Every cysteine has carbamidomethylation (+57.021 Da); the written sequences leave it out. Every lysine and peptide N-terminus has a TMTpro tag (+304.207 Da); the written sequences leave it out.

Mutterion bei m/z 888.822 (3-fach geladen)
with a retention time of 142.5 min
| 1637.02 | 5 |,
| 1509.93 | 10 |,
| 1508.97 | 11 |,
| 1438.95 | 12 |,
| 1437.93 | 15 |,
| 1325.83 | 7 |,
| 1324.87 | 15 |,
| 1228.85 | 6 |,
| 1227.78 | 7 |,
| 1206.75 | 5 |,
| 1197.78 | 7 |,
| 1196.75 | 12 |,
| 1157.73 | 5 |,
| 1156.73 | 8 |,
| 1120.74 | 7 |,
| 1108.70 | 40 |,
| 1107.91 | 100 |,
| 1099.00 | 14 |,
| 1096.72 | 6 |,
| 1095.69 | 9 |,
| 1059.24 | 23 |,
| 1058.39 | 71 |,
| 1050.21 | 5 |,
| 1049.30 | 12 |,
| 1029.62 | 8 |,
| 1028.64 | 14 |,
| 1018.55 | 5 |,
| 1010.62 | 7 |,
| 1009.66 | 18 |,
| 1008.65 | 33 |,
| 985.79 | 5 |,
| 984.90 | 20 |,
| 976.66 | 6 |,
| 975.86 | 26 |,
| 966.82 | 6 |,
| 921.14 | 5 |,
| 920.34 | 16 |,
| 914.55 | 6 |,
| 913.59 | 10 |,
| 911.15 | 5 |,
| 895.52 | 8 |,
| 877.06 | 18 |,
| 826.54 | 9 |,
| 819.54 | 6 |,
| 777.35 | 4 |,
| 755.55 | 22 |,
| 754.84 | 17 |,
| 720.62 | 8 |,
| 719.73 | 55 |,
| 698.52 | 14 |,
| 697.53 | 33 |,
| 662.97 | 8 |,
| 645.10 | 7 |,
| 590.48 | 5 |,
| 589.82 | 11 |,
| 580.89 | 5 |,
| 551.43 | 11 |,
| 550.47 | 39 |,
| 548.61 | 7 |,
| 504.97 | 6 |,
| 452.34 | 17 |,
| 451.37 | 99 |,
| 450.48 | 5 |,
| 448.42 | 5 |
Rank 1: AIQDYLSTQLAQDSEFVK (prob. 99%)
PTMs: only the fixed ones
Elemental formula: C107[13C]14H192N24[15N]4O38
Theoretical neutral mass: 2663.4303 Da
Bond coverage: 13 of 17
From protein: Phosphatidylinositol 3,4,5-trisphosphate 5-phosphatase 1 (INPP5D, Q92835)
Residues: 183-200
Protein's organism: Homo sapiens
Order taken from the database: A1-Y5
Fragment matches: 451.37 y1, 452.34 y1 iso1, 550.47 y2, 551.43 y2 iso1, 662.97 b9^2, 697.53 y3, 698.52 y3 iso1, 719.73 b10^2, 754.84 b11^2, 826.54 y4, 895.52 b5, 911.15 b14-H2O^2, 913.59 y5, 914.55 y5 iso1, 920.34 b14^2, 975.86 b15-H2O^2, 984.90 b15^2, 1008.65 b6, 1009.66 b6 iso1, 1028.64 y6, 1029.62 y6 iso1, 1049.30 b16-H2O^2, 1058.39 b16^2, 1095.69 b7, 1096.72 b7 iso1, 1107.91 b17^2, 1156.73 y7, 1157.73 y7 iso1, 1196.75 b8, 1197.78 b8 iso1, 1227.78 y8, 1228.85 y8 iso1, 1324.87 b9, 1325.83 b9 iso1, 1437.93 b10, 1438.95 b10 iso1, 1508.97 b11, 1509.93 b11 iso1, 1637.02 b12

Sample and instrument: The analysed material came from Homo sapiens. Human cancer cells treated with alkynylated stereoprobes; labelled proteins enriched and analysed by multiplexed chemoproteomic LC-MS/MS on Orbitrap Fusion/Eclipse. Experimental condition: strain: Ramos; material: cells. Proteins were proteolysed with trypsin. Peptide fragmentation: CID. Fragment tolerance: 0.5 m/z.